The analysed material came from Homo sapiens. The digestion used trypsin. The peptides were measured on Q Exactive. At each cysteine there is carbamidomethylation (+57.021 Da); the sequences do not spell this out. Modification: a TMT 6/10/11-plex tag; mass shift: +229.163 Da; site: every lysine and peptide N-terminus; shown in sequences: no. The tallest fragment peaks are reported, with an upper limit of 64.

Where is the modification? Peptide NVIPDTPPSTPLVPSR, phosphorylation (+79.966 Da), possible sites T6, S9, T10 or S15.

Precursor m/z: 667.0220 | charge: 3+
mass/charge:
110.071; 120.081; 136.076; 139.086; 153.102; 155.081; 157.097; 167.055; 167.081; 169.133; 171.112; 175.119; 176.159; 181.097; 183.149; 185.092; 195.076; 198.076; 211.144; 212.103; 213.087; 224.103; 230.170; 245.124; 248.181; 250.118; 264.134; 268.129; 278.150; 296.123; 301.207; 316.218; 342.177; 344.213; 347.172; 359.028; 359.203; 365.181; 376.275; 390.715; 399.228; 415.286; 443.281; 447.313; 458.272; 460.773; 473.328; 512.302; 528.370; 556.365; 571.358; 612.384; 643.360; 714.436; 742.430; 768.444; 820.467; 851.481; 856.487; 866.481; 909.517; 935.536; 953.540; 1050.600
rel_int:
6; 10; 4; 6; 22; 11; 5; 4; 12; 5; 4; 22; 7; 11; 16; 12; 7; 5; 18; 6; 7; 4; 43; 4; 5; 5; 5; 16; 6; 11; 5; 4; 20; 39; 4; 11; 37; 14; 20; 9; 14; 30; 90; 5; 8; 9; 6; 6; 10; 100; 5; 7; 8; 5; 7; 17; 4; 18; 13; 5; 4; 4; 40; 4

For y8 at 856.487, y9 at 953.540 and y10 at 1050.600, T6 gives a match and placement on S9 gives none. Evidence: y8 at 856.487, y9 at 953.540 and y10 at 1050.600. Fits T6. Does not fit T10. T6, not S15, is consistent with y3 at 359.203, y8 at 856.487 and y9 at 953.540. Assigned site T6: NVIPDT[+79.9663]PPSTPLVPSR.

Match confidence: 0.99
Fragment ions: 175.119 (y1 +R), 359.203 (y3 +PS), 458.272 (y4 +V), 571.358 (y5 +L), 856.487 (y8 +STP), 953.540 (y9 +P), 1050.600 (y10 +P), 344.213 (b1 +N), 443.281 (b2 +V), 556.365 (b3 +I), 768.444 (b5 +PD), 245.124 (y2-NH3), 342.177 (y3-NH3), 935.536 (y9-H2O), 851.481 (b6-H3PO4), 316.218 (a1), 415.286 (a2), 528.370 (a3), 157.097 (internal PS-CO), 167.081 (internal PS-H2O), 183.149 (internal IP-CO), 185.092 (internal PS), 211.144 (internal IP), 213.087 (internal PD), 230.170 (intact tag)